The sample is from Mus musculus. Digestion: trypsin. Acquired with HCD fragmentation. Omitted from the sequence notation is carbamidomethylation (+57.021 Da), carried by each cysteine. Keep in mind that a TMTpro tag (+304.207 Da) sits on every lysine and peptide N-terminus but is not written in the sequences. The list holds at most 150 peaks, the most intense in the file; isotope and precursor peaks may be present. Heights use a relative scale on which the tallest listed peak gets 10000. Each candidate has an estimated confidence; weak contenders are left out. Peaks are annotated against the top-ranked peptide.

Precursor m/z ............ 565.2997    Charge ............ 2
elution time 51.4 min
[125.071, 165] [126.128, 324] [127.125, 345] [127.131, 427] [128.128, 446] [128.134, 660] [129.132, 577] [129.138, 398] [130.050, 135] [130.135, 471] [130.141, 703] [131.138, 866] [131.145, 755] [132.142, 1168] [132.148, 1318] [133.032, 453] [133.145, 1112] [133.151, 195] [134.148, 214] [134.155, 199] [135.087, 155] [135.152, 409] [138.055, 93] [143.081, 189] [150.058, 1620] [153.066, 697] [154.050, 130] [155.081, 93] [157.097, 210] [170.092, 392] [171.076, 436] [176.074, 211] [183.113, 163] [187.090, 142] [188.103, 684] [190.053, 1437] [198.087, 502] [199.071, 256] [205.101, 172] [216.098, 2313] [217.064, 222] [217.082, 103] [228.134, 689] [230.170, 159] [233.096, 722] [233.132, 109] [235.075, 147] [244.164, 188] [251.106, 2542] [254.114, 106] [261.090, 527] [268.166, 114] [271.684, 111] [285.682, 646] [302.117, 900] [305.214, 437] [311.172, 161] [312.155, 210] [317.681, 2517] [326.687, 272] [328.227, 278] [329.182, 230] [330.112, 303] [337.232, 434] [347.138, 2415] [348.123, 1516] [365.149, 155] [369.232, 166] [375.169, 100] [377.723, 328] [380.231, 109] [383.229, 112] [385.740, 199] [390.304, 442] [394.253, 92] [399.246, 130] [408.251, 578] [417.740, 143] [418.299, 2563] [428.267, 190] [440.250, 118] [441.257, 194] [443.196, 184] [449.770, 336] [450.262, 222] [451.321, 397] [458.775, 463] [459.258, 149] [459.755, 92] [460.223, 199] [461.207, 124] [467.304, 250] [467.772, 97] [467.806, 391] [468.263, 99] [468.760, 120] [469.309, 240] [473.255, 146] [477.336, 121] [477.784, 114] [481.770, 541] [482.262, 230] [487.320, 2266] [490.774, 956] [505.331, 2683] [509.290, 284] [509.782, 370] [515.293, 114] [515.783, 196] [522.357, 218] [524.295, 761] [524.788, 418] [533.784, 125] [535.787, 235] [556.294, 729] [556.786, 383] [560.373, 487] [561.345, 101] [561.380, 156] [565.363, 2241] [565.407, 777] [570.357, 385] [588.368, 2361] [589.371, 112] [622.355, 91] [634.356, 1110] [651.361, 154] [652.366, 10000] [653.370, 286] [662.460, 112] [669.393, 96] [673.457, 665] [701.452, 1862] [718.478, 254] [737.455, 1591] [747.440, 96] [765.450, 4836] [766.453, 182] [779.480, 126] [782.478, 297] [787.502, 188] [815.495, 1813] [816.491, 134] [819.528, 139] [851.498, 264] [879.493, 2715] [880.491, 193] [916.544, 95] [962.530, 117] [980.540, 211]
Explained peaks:
mz,ion
150.06,y1
251.11,y2
365.15,y3
418.30,b1
505.33,b2
652.37,b3
765.45,b4
879.49,b5
980.54,b6
233.10,y2-H2O
347.14,y3-H2O
348.12,y3-NH3
460.22,y4-H2O
461.21,y4-NH3
487.32,b2-H2O
588.37,b3-CH4SO
634.36,b3-H2O
701.45,b4-CH4SO
747.44,b4-H2O
815.50,b5-CH4SO
916.54,b6-CH4SO
962.53,b6-H2O
390.30,a1
477.34,a2
737.46,a4
851.50,a5
556.29,prec-H2O^2
556.79,prec-NH3^2
188.10,int(NT-CO)
198.09,int(NT-H2O)
216.10,int(NT)
217.06,int(SM(ox)-H2O)
228.13,int(IN)
235.08,int(SM(ox))
311.17,int(INT-H2O)
329.18,int(INT)
375.17,int(M(ox)IN)
305.21,tag ion
126.13,reporter ion
127.13,reporter ion
127.13,reporter ion
128.13,reporter ion
128.13,reporter ion
129.13,reporter ion
129.14,reporter ion
130.14,reporter ion
130.14,reporter ion
131.14,reporter ion
131.15,reporter ion
132.14,reporter ion
132.15,reporter ion
133.15,reporter ion
133.15,reporter ion
134.15,reporter ion
134.16,reporter ion
135.15,reporter ion
589.37,b3-CH4SO isotope
653.37,b3 isotope
766.45,b4 isotope
816.49,b5-CH4SO isotope
880.49,b5 isotope
Peptide: LSM(ox)INTM
Assignment confidence: almost certain
Calculated monoisotopic mass: 1128.5844 Da; Share of listed intensity explained: 68%; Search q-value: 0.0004; Protein: Endophilin-A1 (Sh3gl2, Q62420); Peptide ends: one end was not made by the enzyme; Order not fixed by the main ion series: none